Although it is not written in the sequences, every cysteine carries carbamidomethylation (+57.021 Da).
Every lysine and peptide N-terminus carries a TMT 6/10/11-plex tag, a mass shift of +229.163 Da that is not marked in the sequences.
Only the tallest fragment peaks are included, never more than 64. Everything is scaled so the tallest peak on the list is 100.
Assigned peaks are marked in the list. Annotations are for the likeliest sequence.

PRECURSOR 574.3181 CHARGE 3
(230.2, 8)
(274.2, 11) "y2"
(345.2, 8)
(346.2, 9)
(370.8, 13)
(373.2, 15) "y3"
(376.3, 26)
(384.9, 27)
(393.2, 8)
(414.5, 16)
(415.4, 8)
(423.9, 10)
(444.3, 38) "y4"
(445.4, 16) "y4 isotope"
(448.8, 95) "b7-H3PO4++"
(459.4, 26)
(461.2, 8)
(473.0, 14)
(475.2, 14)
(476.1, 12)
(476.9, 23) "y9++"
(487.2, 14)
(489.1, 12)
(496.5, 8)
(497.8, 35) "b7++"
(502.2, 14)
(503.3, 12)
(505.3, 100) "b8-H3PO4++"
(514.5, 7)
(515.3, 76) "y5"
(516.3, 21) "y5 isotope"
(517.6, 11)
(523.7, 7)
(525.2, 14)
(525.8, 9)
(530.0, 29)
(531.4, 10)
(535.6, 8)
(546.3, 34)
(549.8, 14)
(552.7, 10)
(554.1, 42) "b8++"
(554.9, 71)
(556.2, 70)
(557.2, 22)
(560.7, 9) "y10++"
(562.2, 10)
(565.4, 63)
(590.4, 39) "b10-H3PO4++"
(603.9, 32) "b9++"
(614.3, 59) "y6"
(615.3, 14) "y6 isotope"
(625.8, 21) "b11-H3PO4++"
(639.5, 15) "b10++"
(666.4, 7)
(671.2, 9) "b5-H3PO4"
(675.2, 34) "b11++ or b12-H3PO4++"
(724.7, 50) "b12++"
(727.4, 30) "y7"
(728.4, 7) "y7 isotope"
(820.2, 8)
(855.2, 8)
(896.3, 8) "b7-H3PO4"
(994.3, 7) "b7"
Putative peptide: ALMGS[Phospho]PQLVAAVVR
Assignment confidence: 99%
Not ruled out: none
Modifications: phosphorylation on S5 | Monoisotopic mass: 1719.9310 Da | Neutral mass: 1719.932 Da | Order taken from the database: A1-G4, P6-Q7, V13-R14

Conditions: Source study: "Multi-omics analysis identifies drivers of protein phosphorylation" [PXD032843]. The sample originates from Mus musculus. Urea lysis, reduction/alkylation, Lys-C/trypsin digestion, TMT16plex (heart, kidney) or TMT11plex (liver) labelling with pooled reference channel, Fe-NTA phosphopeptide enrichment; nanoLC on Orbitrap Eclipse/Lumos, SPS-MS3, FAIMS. Conditions of this sample: strain: Collaborative Cross strains (mixed in multiplex); material: liver; treatment: fasted 6 hours; extract: Fe-NTA phosphopeptide enrichment; multiplexed samples: male and female mice of 58 Collaborative Cross strains plus pooled reference. Enzyme: trypsin. The data were collected using CID fragmentation. Low-resolution MS/MS; allow 0.5 m/z on fragment masses.